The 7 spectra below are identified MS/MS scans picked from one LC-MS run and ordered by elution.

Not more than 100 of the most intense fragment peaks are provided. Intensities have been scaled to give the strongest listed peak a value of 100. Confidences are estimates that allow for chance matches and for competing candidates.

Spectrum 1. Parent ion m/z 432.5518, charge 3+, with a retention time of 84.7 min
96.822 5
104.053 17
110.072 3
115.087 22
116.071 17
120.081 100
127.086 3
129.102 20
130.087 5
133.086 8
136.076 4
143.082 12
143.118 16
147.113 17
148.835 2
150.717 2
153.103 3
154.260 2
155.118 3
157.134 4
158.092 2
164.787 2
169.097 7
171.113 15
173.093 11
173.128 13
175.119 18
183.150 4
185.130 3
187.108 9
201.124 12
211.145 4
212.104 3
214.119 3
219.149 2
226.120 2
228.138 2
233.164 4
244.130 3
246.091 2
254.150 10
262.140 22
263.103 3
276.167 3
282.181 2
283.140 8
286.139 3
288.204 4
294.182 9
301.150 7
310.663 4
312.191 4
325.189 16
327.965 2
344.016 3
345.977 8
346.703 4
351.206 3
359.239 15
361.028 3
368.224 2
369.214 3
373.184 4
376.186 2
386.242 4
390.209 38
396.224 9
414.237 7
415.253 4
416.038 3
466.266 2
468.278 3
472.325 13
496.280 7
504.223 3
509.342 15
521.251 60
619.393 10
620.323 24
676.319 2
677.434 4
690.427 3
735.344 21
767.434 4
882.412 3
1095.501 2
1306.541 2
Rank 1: AAASLFDVMNTR (prob. 99%)
Labelled peaks:
- 104.053: imm. M
- 115.087: a2
- 120.081: imm. F
- 143.082: b2
- 158.092: y1-NH3
- 173.128: int. SL-CO
- 175.119: y1
- 201.124: int. SL
- 214.119: b3
- 246.091: int. MN
- 263.103: int. FD
- 276.167: y2
- 283.140: b4-H2O
- 301.150: b4
- 310.663: y5++
- 373.184: y3-NH3
- 376.186: int. LFD
- 386.242: a5
- 390.209: y3
- 396.224: b5-H2O
- 414.237: b5
- 504.223: y4-NH3
- 521.251: y4
- 620.323: y5
- 735.344: y6
- 882.412: y7

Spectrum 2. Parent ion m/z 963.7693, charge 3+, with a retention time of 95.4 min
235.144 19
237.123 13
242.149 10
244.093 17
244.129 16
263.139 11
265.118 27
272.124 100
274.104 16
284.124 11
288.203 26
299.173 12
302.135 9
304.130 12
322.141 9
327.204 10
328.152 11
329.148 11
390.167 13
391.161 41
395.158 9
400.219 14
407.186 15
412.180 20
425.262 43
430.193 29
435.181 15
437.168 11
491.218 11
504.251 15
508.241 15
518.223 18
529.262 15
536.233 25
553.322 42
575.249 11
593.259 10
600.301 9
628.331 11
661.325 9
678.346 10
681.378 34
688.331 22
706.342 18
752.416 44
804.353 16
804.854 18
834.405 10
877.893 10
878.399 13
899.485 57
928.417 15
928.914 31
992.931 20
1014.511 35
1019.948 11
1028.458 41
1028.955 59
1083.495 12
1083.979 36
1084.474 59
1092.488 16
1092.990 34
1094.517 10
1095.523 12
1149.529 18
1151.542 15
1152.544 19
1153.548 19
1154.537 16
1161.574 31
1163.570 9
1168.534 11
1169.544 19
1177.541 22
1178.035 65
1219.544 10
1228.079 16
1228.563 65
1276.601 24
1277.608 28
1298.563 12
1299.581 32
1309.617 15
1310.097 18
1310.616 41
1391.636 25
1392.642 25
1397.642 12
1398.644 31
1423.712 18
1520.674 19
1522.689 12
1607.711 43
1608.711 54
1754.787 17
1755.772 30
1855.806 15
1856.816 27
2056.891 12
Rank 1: GDVYTGLQAETFSEDDFDFAQQHLR (prob. 99%)
Labelled peaks:
- 235.144: int. VY-CO
- 237.123: int. YT-CO
- 242.149: int. LQ
- 244.129: a3
- 263.139: int. VY
- 265.118: int. YT
- 272.124: b3
- 284.124: int. AET-H2O
- 288.203: y2
- 299.173: int. GLQ
- 302.135: int. AET
- 304.130: int. YTG-H2O
- 322.141: int. YTG
- 329.148: int. QAE
- 400.219: int. TGLQ
- 425.262: y3
- 430.193: int. QAET
- 508.241: a5
- 518.223: b5-H2O
- 536.233: b5
- 553.322: y4
- 575.249: b6-H2O
- 593.259: b6
- 678.346: a7
- 681.378: y5
- 688.331: b7-H2O
- 706.342: b7
- 752.416: y6
- 804.353: y13++
- 804.854: y13++ 13C
- 834.405: b8
- 877.893: y14++
- 878.399: y14++ 13C
- 899.485: y7
- 928.417: y15++
- 928.914: y15++ 13C
- 992.931: y16++
- 1014.511: y8
- 1019.948: y17-NH3++
- 1028.458: y17++
- 1028.955: y17++ 13C
- 1083.495: y18-H2O++
- 1083.979: y18-NH3++
- 1084.474: y18-NH3++ 13C
- 1092.488: y18++
- 1092.990: y18++ 13C
- 1161.574: y9
- 1168.534: y20-H2O++
- 1177.541: y20++
- 1219.544: y21-NH3++
- 1228.079: y21++
- 1276.601: y10
- 1277.608: y10 13C
- 1391.636: y11
- 1392.642: y11 13C
- 1520.674: y12
- 1607.711: y13
- 1608.711: y13 13C
- 1754.787: y14
- 1855.806: y15
- 1856.816: y15 13C

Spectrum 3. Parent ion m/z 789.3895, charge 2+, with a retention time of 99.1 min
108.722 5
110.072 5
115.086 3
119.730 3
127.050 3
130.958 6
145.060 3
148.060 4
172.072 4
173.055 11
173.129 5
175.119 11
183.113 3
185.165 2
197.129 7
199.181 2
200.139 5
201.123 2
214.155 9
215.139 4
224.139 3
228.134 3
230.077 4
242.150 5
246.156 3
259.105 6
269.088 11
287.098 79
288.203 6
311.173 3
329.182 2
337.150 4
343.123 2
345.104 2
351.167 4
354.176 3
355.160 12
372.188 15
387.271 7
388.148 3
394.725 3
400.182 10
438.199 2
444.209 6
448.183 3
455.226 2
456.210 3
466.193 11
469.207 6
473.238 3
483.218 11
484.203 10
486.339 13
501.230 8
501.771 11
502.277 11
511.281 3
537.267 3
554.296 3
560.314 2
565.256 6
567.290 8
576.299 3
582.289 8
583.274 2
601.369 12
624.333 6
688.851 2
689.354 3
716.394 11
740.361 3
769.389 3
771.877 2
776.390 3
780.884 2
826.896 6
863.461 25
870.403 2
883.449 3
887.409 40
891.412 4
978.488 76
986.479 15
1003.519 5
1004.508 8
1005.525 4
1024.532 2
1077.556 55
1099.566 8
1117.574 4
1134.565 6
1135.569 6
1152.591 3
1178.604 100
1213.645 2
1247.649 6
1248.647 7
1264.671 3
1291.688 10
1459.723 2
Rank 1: DGNITVDFDDVVIR (prob. 90%)
Labelled peaks:
- 145.060: a2
- 172.072: int. GN
- 173.055: b2
- 173.129: int. TV-CO
- 175.119: y1
- 183.113: int. TV-H2O
- 197.129: int. IT-H2O
- 200.139: int. NI-CO
- 201.123: int. TV
- 215.139: int. IT
- 228.134: int. NI
- 259.105: a3
- 269.088: b3-H2O
- 287.098: b3
- 288.203: y2
- 311.173: int. NIT-H2O
- 329.182: int. NIT
- 372.188: a4
- 387.271: y3
- 400.182: b4
- 473.238: a5
- 483.218: b5-H2O
- 484.203: b5-NH3
- 486.339: y4
- 501.230: b5
- 582.289: b6-H2O
- 583.274: b6-NH3
- 601.369: y5
- 716.394: y6
- 780.884: parent-NH3++
- 863.461: y7
- 978.488: y8
- 1077.556: y9
- 1178.604: y10
- 1291.688: y11

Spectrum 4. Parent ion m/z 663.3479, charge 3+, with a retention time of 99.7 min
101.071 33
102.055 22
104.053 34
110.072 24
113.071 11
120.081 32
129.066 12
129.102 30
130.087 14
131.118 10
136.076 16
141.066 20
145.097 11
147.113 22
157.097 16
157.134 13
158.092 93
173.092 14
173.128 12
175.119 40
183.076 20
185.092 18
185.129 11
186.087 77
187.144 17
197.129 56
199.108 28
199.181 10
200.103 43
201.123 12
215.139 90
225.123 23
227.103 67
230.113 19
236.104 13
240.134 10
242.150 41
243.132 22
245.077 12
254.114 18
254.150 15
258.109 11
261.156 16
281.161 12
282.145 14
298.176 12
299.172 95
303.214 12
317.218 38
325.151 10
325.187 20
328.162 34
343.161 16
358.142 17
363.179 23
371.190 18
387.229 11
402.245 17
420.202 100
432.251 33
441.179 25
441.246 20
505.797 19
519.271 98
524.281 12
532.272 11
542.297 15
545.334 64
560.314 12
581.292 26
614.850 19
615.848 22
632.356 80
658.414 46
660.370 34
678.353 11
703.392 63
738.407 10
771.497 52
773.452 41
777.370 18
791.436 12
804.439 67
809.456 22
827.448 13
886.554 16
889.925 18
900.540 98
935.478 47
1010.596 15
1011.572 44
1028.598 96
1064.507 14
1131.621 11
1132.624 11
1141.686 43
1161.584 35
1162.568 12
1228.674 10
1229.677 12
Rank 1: AQQLTLTAPEMTALVGGMR (prob. 99%)
Labelled peaks:
- 101.071: imm. Q
- 102.055: imm. E
- 104.053: imm. M
- 158.092: y1-NH3
- 175.119: y1
- 183.076: b2-NH3
- 200.103: b2
- 328.162: b3
- 358.142: int. PEM
- 363.179: y3
- 420.202: y4
- 441.246: b4
- 519.271: y5
- 524.281: b5-H2O
- 542.297: b5
- 581.292: y11++
- 632.356: y6
- 703.392: y7
- 804.439: y8
- 809.456: b8-H2O
- 935.478: y9
- 1161.584: y11
Likely interfering peptide: NALQELIIDGIK (2+, m/z 663.89): y1 147.113, b2 186.087, b3 299.172, y3 317.218, y6 658.414, y7 771.497, y8 900.540, y9 1028.598, y10 1141.686

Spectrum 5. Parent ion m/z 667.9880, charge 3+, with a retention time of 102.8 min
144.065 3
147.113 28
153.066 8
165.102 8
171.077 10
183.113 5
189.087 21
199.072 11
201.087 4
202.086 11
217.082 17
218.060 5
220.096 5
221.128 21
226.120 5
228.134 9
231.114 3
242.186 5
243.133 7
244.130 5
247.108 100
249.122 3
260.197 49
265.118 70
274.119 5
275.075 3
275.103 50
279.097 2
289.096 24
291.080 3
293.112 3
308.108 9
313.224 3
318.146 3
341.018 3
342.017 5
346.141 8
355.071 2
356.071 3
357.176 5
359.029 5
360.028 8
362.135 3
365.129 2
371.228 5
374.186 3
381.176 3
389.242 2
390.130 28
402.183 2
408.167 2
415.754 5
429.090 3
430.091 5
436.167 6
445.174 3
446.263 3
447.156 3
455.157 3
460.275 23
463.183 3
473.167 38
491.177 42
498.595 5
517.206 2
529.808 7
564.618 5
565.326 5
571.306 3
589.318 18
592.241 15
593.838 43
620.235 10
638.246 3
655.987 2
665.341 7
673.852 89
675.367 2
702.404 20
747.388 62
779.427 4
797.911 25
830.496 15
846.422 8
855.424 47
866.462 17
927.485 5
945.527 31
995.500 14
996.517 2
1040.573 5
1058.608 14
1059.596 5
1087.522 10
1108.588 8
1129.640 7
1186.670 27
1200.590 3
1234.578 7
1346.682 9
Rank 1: EYDTFC(cam)GAIDKLEAELK (prob. 99%)
Labelled peaks:
- 147.113: y1
- 189.087: int. DT-CO
- 199.072: int. DT-H2O
- 201.087: int. EA
- 217.082: int. DT
- 218.060: int. C(cam)G
- 221.128: int. TF-CO
- 231.114: int. TF-H2O
- 242.186: y2-H2O
- 243.133: int. LE
- 244.130: int. DK
- 249.122: int. TF
- 260.197: y2
- 265.118: a2
- 275.103: b2-H2O
- 279.097: int. YD
- 289.096: int. C(cam)GA
- 293.112: b2
- 308.108: int. FC(cam)
- 357.176: int. GAID
- 365.129: int. FC(cam)G
- 371.228: y3-H2O
- 389.242: y3
- 390.130: b3-H2O
- 402.183: int. C(cam)GAI
- 415.754: y7++
- 436.167: int. FC(cam)GA
- 460.275: y4
- 491.177: b4-H2O
- 529.808: y9++
- 565.326: y10++
- 571.306: y5-H2O
- 589.318: y5
- 593.838: y11++
- 638.246: b5-H2O
- 665.341: y12-NH3++
- 673.852: y12++
- 702.404: y6
- 747.388: y13++
- 797.911: y14++
- 830.496: y7
- 846.422: y15-H2O++
- 855.424: y15++
- 945.527: y8
- 1058.608: y9
- 1129.640: y10
- 1186.670: y11

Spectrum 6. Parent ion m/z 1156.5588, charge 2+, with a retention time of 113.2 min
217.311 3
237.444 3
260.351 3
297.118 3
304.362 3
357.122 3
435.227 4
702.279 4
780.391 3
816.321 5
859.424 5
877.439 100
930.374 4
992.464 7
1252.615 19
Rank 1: EANEQFDLIFIDPPTFSNSK (prob. 90%)
Labelled peaks:
- 297.118: b3-H2O
- 702.279: b6-NH3
- 780.391: y7
- 816.321: b7-H2O
- 859.424: y8-H2O
- 877.439: y8
- 930.374: b8-NH3
- 992.464: y9
- 1252.615: y11

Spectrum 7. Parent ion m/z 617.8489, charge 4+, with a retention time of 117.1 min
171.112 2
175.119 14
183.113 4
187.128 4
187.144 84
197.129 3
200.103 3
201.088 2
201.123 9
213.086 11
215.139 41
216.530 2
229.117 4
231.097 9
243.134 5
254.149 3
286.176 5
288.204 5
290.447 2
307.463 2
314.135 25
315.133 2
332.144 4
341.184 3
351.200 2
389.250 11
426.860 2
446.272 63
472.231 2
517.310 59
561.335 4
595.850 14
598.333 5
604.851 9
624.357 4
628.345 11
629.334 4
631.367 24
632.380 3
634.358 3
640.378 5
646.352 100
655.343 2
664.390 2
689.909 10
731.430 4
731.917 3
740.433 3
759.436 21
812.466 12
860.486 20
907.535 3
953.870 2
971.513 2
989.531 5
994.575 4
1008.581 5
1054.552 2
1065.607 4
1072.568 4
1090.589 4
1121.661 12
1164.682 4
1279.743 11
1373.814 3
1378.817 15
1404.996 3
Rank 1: TLAQELRPVISAVTETIEAGTLR (prob. 99%)
Labelled peaks:
- 171.112: int. AV
- 175.119: y1
- 183.113: int. IS-H2O
- 187.144: a2
- 197.129: b2-H2O
- 200.103: int. AQ
- 201.088: int. EA
- 201.123: int. IS
- 213.086: int. TE-H2O
- 215.139: b2
- 231.097: int. TE
- 243.134: int. EL
- 286.176: b3
- 288.204: y2
- 314.135: int. TET-H2O
- 332.144: int. TET
- 389.250: y3
- 446.272: y4
- 517.310: y5
- 561.335: b10++
- 595.850: b11-H2O++
- 604.851: b11++
- 628.345: y6-H2O
- 629.334: y6-NH3
- 631.367: b12-H2O++
- 640.378: b12++
- 646.352: y6
- 689.909: b13++
- 731.430: b14-H2O++
- 731.917: b14-NH3++
- 740.433: b14++
- 759.436: y7
- 812.466: b7
- 860.486: y8
- 971.513: y9-H2O
- 989.531: y9
- 1008.581: b9
- 1072.568: y10-H2O
- 1090.589: y10
- 1121.661: b10
- 1279.743: b12
- 1378.817: b13

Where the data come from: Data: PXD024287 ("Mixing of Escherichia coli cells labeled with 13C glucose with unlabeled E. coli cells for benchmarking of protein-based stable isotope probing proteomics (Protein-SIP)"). Organism: Escherichia coli. The proteins were cleaved with trypsin. Fragmentation was carried out by HCD, with Q Exactive Plus as the instrument.